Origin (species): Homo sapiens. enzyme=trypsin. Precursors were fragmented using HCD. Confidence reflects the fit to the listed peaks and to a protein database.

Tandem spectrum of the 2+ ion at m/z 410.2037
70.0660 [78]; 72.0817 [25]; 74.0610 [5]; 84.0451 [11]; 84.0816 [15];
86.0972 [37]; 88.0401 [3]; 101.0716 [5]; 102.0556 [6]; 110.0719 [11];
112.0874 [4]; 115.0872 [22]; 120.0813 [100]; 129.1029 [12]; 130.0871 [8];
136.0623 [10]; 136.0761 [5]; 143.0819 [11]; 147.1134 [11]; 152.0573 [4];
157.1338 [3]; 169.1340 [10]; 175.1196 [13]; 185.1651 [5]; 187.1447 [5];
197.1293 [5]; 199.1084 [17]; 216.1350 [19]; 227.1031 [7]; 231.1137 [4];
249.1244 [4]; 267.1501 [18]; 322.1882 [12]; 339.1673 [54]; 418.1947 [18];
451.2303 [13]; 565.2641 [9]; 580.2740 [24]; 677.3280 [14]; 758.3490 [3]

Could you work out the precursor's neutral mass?
818.393 Da, i.e. (m/z − 1.00728) × 2.

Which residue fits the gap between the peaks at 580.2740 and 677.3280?
The distance between the peaks is 97.0540, which fits the residue mass of proline (P), 97.0528.

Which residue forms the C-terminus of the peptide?
R, arginine.

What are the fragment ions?
175.1196 y1 +R, 322.1882 y2 +F, 451.2303 y3 +E, 580.2740 y4 +E, 677.3280 y5 +P, 339.1673 y5²⁺, 143.0819 b2 +AA, 115.0872 a2, 199.1084 PE-CO internal, 227.1031 PE internal, 70.0660 immonium P, 84.0451 immonium E-H2O, 102.0556 immonium E, 112.0874 immonium R-NH3, 120.0813 immonium F

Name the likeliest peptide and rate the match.
AAPEEFR
Estimated confidence: 99%

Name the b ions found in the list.
b2.

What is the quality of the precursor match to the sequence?
The theoretical value, m/z 410.2034, yields a relative error of +0.7 ppm.

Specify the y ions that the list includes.
y1, y2, y3, y4 and y5.

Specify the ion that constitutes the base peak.
m/z 120.0813 is immonium F: the immonium ion of phenylalanine.